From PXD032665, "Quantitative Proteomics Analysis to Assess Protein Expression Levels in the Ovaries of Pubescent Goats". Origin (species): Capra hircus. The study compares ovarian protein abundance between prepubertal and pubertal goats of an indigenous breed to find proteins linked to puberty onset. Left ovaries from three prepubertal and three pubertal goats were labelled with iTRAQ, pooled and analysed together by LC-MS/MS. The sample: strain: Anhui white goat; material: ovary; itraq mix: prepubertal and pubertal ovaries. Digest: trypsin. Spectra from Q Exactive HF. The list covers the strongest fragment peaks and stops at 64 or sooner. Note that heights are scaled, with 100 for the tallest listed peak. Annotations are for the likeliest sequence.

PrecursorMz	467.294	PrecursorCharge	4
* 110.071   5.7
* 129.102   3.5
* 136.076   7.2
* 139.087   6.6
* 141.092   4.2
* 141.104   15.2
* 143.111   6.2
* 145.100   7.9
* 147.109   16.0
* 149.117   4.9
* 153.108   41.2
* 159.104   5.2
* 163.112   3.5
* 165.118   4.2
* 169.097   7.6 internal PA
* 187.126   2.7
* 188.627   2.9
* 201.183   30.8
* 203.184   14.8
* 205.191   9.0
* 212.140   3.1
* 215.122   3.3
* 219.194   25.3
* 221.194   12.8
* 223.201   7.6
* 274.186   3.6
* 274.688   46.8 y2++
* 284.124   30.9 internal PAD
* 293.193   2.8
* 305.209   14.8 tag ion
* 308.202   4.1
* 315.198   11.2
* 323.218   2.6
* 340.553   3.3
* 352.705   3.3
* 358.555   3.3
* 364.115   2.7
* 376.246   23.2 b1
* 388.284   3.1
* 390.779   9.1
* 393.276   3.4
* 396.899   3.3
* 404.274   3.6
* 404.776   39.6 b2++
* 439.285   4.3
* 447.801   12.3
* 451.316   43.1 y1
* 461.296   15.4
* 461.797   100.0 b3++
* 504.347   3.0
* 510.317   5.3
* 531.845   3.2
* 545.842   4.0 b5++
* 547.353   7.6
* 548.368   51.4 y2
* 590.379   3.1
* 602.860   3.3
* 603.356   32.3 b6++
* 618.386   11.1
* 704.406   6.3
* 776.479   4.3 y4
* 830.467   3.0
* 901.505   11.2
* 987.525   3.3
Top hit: (itraq8)-AK(itraq8)NPADLPK(itraq8)
Conf.: 0.99
Other contenders: nothing close
PTMs: an iTRAQ 8-plex tag on the N-terminus, an iTRAQ 8-plex tag on K2 and an iTRAQ 8-plex tag on K9 | Theoretical neutral mass: 1865.1503 Da | Intensity explained: 50% | Bonds covered: 7 of 8 | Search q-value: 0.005 | Organism: Capra hircus | Observed mass: 1865.147 Da | Order taken from the database: P4-A5